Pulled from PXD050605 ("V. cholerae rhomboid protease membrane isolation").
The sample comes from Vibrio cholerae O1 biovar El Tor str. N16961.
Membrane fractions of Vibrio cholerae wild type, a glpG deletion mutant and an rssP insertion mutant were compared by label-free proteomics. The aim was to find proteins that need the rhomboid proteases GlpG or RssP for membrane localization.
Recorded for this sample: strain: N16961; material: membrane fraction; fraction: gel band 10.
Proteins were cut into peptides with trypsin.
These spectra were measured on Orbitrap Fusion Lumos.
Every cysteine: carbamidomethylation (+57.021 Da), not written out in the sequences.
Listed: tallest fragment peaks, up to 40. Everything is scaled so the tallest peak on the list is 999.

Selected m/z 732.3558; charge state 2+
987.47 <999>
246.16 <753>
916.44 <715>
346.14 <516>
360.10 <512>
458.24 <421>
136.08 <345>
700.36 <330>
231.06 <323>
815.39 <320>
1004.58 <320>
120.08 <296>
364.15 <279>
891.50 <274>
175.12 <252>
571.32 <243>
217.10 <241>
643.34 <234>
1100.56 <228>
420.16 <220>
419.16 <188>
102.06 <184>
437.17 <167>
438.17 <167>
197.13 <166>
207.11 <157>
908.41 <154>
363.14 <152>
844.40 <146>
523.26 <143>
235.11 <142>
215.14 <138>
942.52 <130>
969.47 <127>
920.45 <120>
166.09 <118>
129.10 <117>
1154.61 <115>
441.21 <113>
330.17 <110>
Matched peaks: 175.12 y(1), 246.16 y(2), 458.24 y(4), 571.32 y(5), 700.36 y(6), 815.39 y(7), 916.44 y(8), 987.47 y(9), 1100.56 y(10), 235.11 b(2), 364.15 b(3), 441.21 y(4)-NH3, 969.47 y(9)-H2O, 217.10 b(2)-H2O, 346.14 b(3)-H2O, 207.11 a(2), 330.17 int SEI, 102.06 immonium E, 120.08 immonium F
Plausible peptides: {"FSEIATDEIPDAR": 0.99}
PTMs: none; Formula: C63H98N16O24; Theoretical neutral mass: 1462.6940 Da; Mass error: +2.1 ppm; Matched intensity: 60%; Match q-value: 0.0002; Protein: Protein phosphatase CheZ (cheZ, A5F6J8); Protein positions: 61-73; Species: Vibrio cholerae; Neutral mass: 1462.697 Da